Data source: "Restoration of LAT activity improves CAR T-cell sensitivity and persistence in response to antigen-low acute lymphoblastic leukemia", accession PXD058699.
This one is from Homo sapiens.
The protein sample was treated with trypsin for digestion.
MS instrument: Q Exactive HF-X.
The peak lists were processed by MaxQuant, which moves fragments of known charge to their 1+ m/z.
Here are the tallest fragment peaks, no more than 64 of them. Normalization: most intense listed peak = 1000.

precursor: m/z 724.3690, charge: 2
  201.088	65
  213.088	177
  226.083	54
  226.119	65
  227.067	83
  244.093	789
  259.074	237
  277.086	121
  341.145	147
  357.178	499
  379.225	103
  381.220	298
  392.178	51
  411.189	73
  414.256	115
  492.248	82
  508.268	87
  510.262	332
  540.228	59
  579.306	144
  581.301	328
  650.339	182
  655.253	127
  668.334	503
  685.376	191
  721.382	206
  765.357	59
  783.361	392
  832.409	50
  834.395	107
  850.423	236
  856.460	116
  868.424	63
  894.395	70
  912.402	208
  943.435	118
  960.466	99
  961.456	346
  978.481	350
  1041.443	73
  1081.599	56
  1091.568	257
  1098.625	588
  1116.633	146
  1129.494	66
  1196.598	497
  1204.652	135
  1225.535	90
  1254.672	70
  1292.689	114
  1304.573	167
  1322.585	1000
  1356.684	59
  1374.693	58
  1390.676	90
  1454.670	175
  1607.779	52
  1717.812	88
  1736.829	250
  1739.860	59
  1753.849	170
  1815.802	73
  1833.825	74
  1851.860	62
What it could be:
1. DQLIQEAAAENNK(+4.03) (confidence 0.99)
Mods: a SILAC label on K13; Precursor error: -1.2 ppm; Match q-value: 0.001; Protein match: Golgin subfamily B member 1 (GOLGB1, Q14789); Protein positions: 2495-2507; Measured neutral mass: 1446.723 Da; Order not fixed by the main ion series: D1-Q2, N11-K13
Explained peaks: 379.23 y3 | 508.27 y4 | 579.31 y5 | 650.34 y6 | 721.38 y7 | 850.42 y8 | 978.48 y9 | 1091.57 y10 | 1204.65 y11 | 244.09 b2 | 357.18 b3 | 832.41 y8-18 | 960.47 y9-18 | 961.46 y9-17 | 226.08 b2-18 | 227.07 b2-17